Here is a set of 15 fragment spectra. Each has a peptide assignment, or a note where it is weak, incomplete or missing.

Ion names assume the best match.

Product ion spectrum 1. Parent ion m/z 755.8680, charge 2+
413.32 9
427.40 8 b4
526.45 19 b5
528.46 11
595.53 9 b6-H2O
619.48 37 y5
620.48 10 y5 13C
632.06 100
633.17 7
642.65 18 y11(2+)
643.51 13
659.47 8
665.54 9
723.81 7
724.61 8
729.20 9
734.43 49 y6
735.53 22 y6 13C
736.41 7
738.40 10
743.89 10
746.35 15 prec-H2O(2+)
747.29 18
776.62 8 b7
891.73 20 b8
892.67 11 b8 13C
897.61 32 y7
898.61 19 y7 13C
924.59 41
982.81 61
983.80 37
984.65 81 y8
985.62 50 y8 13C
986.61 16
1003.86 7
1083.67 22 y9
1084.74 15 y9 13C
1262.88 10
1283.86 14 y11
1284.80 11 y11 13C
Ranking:
* IIAEVSYDPAEM[Oxidation]R isolated at M+1, 99%
Cleavages seen: 6 of 12 | Source protein: SOUL heme-binding protein (SELMODRAFT_445583, D8SJQ8) | Position in protein: 33-45 | Organism: Selaginella moellendorffii | Neutral mass: 1509.721 Da (M+1 peak)

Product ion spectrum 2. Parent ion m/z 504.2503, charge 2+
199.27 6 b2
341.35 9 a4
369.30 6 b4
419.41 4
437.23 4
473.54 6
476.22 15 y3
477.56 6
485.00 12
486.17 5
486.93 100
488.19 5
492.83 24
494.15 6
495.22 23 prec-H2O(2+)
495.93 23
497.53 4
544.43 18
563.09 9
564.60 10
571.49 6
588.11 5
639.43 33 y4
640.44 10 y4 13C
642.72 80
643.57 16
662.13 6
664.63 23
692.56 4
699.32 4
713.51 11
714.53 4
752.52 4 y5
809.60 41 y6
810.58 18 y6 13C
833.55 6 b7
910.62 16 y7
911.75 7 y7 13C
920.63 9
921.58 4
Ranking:
* PTGIYWDR, 99%
Error: -1.2 ppm | Cleavages seen: 6 of 7 | Neutral mass: 1006.486 Da

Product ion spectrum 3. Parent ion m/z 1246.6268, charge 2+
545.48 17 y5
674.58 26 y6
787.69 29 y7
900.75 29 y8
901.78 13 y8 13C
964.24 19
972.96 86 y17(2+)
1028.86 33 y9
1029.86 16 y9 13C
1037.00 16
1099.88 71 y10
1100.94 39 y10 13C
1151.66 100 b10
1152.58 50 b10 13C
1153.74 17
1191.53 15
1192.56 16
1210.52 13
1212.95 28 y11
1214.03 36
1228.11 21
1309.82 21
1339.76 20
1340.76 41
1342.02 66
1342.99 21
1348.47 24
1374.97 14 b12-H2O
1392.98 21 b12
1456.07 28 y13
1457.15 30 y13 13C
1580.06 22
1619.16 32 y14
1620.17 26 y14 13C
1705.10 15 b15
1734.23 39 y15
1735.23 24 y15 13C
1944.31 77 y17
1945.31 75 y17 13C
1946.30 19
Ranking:
* MSSLEPIDYDQIAQLLEGLAER isolated at M+1, 99%
Cleavages seen: 12 of 21 | Source protein: Glutamate--cysteine ligase (SELMODRAFT_232900, D8S150) | Position in protein: 37-58 | Organism: Selaginella moellendorffii | Neutral mass: 2491.239 Da (M+1 peak)

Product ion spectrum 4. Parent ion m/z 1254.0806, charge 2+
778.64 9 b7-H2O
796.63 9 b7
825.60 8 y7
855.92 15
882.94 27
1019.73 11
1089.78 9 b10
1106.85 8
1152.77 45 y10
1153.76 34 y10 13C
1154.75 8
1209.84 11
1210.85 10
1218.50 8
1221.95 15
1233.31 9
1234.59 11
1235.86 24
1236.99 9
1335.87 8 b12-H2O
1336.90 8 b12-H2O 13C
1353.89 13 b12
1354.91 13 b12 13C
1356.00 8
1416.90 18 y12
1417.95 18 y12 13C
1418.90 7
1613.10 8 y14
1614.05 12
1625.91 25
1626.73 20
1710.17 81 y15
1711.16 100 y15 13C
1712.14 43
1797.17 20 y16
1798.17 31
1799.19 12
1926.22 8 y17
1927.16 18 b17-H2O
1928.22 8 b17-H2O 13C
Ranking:
* FM[Oxidation]VSVESPPVYTPTEYTVGDDR isolated at M+2, 90%
Cleavages seen: 7 of 21 | Neutral mass: 2506.147 Da (M+2 peak)

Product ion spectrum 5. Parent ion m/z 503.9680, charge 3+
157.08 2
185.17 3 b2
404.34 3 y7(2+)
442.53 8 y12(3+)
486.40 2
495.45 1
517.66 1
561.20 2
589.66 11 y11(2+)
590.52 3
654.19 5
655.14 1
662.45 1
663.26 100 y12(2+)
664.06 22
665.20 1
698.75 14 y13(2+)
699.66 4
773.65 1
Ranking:
* LAFGSPEILHALLK isolated at M+1, 90%
Cleavages seen: 4 of 13 | Neutral mass: 1508.882 Da (M+1 peak)

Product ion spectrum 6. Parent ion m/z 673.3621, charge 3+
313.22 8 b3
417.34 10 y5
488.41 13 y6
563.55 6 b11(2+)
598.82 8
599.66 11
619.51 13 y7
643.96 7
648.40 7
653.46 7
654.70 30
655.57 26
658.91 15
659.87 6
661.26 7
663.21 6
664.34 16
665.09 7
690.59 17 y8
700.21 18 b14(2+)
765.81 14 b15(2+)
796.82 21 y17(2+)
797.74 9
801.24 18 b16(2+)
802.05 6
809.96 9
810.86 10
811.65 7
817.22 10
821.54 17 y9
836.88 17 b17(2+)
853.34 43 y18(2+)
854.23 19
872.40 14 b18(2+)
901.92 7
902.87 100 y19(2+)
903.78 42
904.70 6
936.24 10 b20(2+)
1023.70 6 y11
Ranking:
* NVVLSPLSIAMAMAMAAAGAK isolated at M+1, 98%
Cleavages seen: 13 of 20 | Neutral mass: 2017.064 Da (M+1 peak)

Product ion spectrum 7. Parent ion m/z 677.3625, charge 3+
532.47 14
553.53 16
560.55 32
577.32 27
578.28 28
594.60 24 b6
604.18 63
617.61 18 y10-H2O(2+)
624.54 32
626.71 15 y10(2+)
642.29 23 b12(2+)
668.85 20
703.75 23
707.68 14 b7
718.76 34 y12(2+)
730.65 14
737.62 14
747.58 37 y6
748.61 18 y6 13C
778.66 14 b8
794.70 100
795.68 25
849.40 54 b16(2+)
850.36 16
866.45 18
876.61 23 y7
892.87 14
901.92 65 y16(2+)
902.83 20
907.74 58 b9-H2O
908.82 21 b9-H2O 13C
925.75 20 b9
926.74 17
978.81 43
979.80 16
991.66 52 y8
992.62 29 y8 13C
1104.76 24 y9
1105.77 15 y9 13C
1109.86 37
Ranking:
* VKPVAVLAM[Oxidation]IDEGELDWK isolated at M+1, 99%
Cleavages seen: 9 of 17 | Neutral mass: 2029.066 Da (M+1 peak)

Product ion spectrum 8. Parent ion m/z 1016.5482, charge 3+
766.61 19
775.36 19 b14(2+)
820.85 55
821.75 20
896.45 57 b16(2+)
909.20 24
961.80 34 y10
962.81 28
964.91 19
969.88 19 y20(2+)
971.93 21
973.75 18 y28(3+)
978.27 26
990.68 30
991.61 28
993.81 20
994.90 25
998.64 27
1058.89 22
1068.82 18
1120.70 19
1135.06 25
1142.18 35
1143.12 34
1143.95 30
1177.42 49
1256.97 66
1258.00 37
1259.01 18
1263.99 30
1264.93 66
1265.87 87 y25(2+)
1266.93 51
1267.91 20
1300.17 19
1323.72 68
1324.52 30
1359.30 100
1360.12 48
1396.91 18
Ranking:
* QLFQDYKGEVAAVVLEPVVGNAGFIAPSK isolated at M+1, 10%
* QLFQ[Deamidated]DYKGEVAAVVLEPVVGNAGFIAPSK, 5%
* Q[Deamidated]LFQDYKGEVAAVVLEPVVGNAGFIAPSK, 5%
* something unlisted, 80%
Neutral mass: 3046.623 Da (M+1 peak)

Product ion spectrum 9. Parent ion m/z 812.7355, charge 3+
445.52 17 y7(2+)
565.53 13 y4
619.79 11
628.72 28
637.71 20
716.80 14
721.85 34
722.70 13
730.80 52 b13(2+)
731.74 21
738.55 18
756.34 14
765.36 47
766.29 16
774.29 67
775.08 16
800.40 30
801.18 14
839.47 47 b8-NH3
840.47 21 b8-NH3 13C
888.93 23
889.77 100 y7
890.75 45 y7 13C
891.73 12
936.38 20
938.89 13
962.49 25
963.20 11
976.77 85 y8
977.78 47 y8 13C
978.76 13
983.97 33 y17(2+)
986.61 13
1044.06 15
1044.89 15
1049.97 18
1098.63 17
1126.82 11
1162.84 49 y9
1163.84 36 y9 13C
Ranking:
* AM[Oxidation]HN[Deamidated]LGQSGLTFWSPNINIYR, 45%
* AM[Oxidation]HNLGQ[Deamidated]SGLTFWSPNINIYR, 20%
* AM[Oxidation]HNLGQSGLTFWSPNINIYR isolated at M+1, 5%
* AM[Oxidation]HNLGQSGLTFWSPN[Deamidated]INIYR, 5%
* something unlisted, 25%
Neutral mass: 2435.185 Da

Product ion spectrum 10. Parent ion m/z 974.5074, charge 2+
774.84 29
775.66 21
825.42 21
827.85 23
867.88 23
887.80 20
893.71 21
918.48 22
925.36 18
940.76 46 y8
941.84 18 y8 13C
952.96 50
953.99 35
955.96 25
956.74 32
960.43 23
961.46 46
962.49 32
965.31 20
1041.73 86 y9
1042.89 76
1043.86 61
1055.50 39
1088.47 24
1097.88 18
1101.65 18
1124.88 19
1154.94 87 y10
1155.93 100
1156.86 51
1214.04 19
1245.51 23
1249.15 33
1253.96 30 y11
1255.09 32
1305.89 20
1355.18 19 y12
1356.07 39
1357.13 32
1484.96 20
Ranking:
* MPAYETVLTDFFLSLAK isolated at M+2, 80%
* something unlisted, 20%
Neutral mass: 1947.000 Da (M+2 peak)

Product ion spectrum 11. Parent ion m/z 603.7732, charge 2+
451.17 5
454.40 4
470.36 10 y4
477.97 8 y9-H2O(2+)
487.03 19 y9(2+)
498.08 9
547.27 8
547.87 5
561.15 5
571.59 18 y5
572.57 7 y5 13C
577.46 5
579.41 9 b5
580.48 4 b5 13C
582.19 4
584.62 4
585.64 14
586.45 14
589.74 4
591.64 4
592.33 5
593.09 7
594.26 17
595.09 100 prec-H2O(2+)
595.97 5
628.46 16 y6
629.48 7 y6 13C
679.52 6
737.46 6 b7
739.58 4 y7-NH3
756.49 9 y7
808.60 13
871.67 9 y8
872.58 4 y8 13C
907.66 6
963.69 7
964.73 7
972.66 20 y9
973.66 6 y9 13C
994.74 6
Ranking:
* SFTDQGTSQVH, 99%
Error: +0.5 ppm | Cleavages seen: 6 of 10 | Neutral mass: 1205.532 Da

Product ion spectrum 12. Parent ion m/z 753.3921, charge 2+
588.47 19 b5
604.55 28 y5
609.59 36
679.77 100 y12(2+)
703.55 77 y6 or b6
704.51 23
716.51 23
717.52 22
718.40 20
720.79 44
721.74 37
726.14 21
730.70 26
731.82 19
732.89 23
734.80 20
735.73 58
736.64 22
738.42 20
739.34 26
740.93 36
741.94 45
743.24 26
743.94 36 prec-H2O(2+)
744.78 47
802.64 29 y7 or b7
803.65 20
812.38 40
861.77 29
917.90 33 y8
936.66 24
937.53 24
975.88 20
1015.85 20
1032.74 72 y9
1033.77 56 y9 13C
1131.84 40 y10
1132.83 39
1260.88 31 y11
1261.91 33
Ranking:
* FPEVDDVVMVQVK isolated at M+1, 98%
Cleavages seen: 6 of 12 | Neutral mass: 1504.770 Da (M+1 peak)

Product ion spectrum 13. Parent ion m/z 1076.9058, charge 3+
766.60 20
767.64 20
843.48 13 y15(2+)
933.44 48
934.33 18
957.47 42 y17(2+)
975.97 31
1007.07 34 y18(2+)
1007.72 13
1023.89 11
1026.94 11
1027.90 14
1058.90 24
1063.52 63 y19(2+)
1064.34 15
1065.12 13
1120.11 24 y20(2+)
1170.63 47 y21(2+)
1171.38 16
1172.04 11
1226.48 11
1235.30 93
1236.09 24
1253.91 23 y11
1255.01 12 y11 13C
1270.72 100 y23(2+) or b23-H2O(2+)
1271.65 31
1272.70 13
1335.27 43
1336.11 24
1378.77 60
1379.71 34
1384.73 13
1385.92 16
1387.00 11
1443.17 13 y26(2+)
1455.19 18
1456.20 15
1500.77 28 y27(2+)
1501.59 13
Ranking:
* LDDESEAETILVEVFGVKPELDELIGLVR isolated at M+1, 90%
Cleavages seen: 9 of 28 | Source protein: C2 domain-containing protein (SELMODRAFT_438513, D8QWG2) | Position in protein: 152-180 | Organism: Selaginella moellendorffii | Neutral mass: 3227.696 Da (M+1 peak)

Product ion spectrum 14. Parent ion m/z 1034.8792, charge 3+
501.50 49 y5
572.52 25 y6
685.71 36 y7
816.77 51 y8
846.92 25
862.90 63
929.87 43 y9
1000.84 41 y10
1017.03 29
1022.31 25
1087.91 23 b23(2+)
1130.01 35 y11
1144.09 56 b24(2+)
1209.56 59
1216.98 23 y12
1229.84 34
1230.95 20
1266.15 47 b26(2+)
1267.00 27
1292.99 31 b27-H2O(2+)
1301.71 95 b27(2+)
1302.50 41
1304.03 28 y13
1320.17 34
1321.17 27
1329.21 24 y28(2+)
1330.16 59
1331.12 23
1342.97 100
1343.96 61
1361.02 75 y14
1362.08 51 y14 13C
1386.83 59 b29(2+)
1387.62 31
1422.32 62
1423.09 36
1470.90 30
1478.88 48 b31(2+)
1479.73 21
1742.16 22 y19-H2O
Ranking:
* LFNAPVGDSEQ[Deamidated]AIGAGTIGSSEAIMLAGLALK, 35%
* LFN[Deamidated]APVGDSEQAIGAGTIGSSEAIMLAGLALK, 25%
* something unlisted, 40%
Neutral mass: 3101.616 Da

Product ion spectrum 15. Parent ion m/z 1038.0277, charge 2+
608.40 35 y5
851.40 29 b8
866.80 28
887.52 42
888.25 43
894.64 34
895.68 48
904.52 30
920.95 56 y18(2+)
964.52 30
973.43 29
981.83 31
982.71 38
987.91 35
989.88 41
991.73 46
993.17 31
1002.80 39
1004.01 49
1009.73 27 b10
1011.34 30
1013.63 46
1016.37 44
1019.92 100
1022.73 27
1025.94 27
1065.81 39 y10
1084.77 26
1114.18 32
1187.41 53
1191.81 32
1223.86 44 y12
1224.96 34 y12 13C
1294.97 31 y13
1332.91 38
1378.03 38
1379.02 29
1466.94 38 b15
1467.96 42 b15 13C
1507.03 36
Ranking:
* AYHGSTYASASLSGLPNLHK isolated at M+1, 80%
* something unlisted, 20%
Neutral mass: 2074.041 Da (M+1 peak)

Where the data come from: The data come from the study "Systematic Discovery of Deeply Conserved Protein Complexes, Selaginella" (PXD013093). The origin of the sample is Selaginella moellendorffii. Protease: trypsin. Instrument = Orbitrap Fusion Lumos. Fragments were measured at unit resolution, so match them within 0.5 m/z.